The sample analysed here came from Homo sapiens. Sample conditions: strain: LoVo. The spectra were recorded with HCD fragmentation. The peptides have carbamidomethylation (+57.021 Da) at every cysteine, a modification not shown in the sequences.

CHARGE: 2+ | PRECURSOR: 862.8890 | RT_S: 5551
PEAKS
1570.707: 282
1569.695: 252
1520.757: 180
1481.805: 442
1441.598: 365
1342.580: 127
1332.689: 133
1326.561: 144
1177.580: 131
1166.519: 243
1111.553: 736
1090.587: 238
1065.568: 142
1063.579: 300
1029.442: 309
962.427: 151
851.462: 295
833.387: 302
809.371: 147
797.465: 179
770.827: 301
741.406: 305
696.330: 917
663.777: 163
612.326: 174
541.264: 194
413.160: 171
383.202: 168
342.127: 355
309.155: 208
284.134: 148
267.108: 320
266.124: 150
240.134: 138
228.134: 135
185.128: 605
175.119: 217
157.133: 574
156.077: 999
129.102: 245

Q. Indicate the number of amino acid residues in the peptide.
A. 15 residues in total.

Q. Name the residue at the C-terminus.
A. Histidine, H.

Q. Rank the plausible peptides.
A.
- AIVDCGFEHPSEVQH (99%)

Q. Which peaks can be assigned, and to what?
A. 156.08 y1+, 157.13 a2+, 185.13 b2+, 228.13 internal-VQ, 266.12 y2-H2O+, 267.11 y2-NH3+, 284.13 y2+, 383.20 y3+, 541.26 internal-PSEVQ, 663.78 y11++, 696.33 y6+, 770.83 y13++, 833.39 y7+, 962.43 y8+, 1029.44 b9+, 1166.52 y10+, 1326.56 y11+, 1342.58 b12+, 1569.70 b14+, 1570.71 b14+ iso1

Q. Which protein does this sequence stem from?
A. ATP-dependent RNA helicase DDX39A (DDX39A, O00148), residues 58 to 72; number of other genes with the same peptide: 1.